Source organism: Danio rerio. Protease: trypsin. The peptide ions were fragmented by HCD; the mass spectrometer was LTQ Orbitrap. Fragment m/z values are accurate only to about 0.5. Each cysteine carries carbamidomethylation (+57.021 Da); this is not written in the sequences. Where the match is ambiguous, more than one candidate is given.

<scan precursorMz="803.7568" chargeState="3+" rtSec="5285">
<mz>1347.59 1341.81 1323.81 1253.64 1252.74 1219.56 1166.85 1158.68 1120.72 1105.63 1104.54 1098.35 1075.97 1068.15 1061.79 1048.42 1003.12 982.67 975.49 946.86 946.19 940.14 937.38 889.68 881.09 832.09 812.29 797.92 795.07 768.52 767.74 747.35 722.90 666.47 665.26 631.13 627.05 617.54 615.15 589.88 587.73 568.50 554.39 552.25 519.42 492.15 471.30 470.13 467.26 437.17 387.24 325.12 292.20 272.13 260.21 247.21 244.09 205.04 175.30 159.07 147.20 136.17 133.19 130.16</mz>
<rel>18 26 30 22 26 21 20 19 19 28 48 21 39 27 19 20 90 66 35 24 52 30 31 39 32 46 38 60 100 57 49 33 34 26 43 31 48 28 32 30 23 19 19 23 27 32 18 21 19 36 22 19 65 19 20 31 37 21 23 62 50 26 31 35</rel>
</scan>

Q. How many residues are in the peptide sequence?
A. 22 residues long.

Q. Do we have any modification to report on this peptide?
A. No modifications to list.

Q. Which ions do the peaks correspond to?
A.
147.20  y1+
260.21  y2+
1252.74  y11+
627.05  y11++
767.74  y14++
832.09  y15++
889.68  y16++
946.19  y17++
631.13  y17+++
1003.12  y18++
292.20  b3+
519.42  b5+
747.35  b7+
1341.81  b13+
946.86  b18++
982.67  b19++
1075.97  b20++
387.24  b4-H2O+
1323.81  b13-H2O+
797.92  p-H2O+++
159.07  W immonium
1253.64  y11+ isotope

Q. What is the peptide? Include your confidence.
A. SGFINLDKPANPSSHEVVAWIK
Certainty: 99%

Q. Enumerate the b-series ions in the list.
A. b3, b5, b7, b13, b18, b19 and b20.